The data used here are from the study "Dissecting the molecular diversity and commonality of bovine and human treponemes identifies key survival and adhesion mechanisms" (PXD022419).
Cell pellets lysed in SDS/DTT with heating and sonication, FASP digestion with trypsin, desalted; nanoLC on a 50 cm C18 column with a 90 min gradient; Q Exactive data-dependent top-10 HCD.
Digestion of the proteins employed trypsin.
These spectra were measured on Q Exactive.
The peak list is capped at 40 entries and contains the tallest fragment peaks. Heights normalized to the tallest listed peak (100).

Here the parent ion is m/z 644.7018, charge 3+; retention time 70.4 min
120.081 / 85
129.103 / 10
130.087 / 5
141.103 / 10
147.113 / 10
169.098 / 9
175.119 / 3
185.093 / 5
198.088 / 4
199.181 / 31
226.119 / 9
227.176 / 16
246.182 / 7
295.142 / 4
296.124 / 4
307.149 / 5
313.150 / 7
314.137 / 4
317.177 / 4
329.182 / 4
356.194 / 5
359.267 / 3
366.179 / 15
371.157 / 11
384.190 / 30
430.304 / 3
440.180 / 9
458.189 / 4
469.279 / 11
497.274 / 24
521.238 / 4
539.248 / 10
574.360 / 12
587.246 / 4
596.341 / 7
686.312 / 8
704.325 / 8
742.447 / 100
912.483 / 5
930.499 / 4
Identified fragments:
immonium F	120.081
y1-H2O	129.103
y1-NH3	130.087
internal PA-CO	141.103
y1	147.113
internal PA	169.098
internal PS	185.093
a2	199.181
internal PAG	226.119
b2	227.176
y2	246.182
internal PSE-H2O	296.124
internal PAGS	313.150
internal PSE	314.137
internal GSAI	329.182
y3	359.267
internal PSEG	371.157
internal PAGSA	384.190
y4	430.304
internal PSEGS	458.189
internal PAGSAI	497.274
y6	574.360
y8	742.447
b9-H2O	912.483
b9	930.499
What it could be:
1. IIFPSEGSVFLPAGSAIVK (prob. 0.90)
PTMs: none
Chemical formula: C92H146N20O25
Theoretical neutral mass: 1931.0768 Da
Matched intensity: 81%
Cleavages seen: 8 of 18
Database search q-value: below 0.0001
Source protein: ABC transporter, solute-binding protein (FUT82_08720, A0A0B7GSH4)
Residues the ladder does not order: F3-V9, F10-L11, P12-A13, G14-S15